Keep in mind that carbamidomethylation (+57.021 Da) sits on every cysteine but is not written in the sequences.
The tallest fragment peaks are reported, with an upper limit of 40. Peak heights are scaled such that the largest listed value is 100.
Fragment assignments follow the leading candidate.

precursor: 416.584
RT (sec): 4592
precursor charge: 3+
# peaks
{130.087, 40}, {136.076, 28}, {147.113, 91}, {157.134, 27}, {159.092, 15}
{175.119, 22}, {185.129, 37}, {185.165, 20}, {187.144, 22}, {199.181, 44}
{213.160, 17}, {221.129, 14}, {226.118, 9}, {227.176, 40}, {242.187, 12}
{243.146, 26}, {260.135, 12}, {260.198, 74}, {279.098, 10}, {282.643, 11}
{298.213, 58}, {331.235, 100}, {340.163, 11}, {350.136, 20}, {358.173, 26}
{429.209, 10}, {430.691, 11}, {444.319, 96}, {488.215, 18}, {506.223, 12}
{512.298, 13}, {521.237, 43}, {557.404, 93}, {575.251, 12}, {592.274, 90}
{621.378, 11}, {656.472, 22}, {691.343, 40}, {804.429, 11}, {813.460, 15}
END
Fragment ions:
y1 +K 147.113
y2 +L 260.198
y3 +A 331.235
y4 +I 444.319
y5 +L 557.404
y6 +V 656.472
b2 +NK 243.146
b3 +D 358.173
b4 +Y 521.237
b5 +A 592.274
b6 +V 691.343
b7 +L 804.429
y1-NH3 130.087
y2-H2O 242.187
b2-NH3 226.118
b3-H2O 340.163
b5-NH3 575.251
internal-IA-CO 157.134
internal-IA 185.129
internal-VL-CO 185.165
internal-LI-CO 199.181
internal-VL 213.160
internal-LI 227.176
internal-DY 279.098
internal-LIA 298.213
internal-DYA 350.136
immonium Y 136.076
Suggested sequence: NKDYAVLIALK
Match probability: 99%
Other candidates: -
PTMs: none
Calculated mass: 1246.7285 Da
Intensity explained: 86%
Bonds covered: 9 of 10
Protein match: Proteasome subunit alpha type (A0A8R1WES0)
Observed mass: 1246.730 Da

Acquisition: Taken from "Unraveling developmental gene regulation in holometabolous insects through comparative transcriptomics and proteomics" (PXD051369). Species: Bombyx mori. Recorded for this sample: material: whole animal; time: pupa, day 3 post-pupation; stage: pupa. Protease for the digest: trypsin. The spectra come from Orbitrap Exploris 480, and fragmentation was by HCD.